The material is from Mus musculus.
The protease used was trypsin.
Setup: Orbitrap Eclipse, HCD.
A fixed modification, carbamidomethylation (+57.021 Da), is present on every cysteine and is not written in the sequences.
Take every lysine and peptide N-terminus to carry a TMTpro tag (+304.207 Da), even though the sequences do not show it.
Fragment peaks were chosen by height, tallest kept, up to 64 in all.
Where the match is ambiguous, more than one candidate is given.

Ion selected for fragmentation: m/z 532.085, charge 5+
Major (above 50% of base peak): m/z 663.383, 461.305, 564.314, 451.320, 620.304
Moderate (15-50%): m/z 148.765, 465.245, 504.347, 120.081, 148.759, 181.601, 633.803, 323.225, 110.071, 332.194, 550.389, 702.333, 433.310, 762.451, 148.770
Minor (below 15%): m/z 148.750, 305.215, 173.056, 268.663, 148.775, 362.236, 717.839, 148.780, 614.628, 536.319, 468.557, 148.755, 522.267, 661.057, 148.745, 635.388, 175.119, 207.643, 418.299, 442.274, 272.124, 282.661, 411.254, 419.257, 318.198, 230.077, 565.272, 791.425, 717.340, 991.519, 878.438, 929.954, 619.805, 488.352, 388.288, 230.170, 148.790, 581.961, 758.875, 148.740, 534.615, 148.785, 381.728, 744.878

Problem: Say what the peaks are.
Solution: 451.320: y1 +K; 550.389: y2 +V; 465.245: b1 +C; 522.267: b2 +G; 878.438: b5 +LNE; 565.272: b7^2 +HN; 633.803: b8^2 +H; 702.333: b9^2 +H; 468.557: b9^3; 758.875: b10^2 +L; 581.961: b12^3 +IN; 929.954: b13^2 +D; 620.304: b13^3; 433.310: y1-H2O; 110.071: immonium H; 120.081: immonium F; 305.215: intact tag

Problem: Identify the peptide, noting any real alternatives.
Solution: CGLNEHNHHLINDFTVK, probability 99%

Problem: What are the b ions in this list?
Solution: b1, b2, b5, b7, b8, b9, b10, b12 and b13.